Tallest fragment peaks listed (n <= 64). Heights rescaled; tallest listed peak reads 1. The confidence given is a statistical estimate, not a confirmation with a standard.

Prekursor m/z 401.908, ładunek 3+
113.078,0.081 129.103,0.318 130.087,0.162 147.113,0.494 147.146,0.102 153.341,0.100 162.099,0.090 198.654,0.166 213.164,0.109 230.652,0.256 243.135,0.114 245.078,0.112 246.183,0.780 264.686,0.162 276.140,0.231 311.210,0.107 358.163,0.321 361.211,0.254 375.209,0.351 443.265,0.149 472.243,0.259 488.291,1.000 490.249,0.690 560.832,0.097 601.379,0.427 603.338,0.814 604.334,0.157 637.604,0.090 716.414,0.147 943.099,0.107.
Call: M[+15.9949]KVILLEDVK
Conf.: 0.99
Not ruled out: none
Modifications: oxidation on M1
Formula: C54H98N12O16S
Calculated monoisotopic mass: 1202.6944 Da
Bond coverage: 8 of 9
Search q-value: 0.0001
Source protein: Large ribosomal subunit protein bL9 (rplI, A0A1M6D412)
Peak identities: y1+ = 147.113 | y2+ = 246.183 | y3+ = 361.211 | y4+ = 490.249 | y5+ = 603.338 | y6+ = 716.414 | b2+ = 276.140 | b3+ = 375.209 | b4+ = 488.291 | b5+ = 601.379 | y1-H2O+ = 129.103 | y1-NH3+ = 130.087 | y4-H2O+ = 472.243 | b3-CH4SO+ = 311.210 | int LE = 243.135 | int ED = 245.078 | int LED = 358.163

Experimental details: The sample comes from Desulfofundulus sp. TPOSR. Sample conditions: strain: TPOSR (DSM 110707); genome: GCF_011393055.1; material: cells; treatment: lactate (20 mM) as electron donor; time: mid-exponential phase. Peptides were produced with trypsin as the protease. Acquisition details: instrument Orbitrap Exploris 480, fragmentation HCD.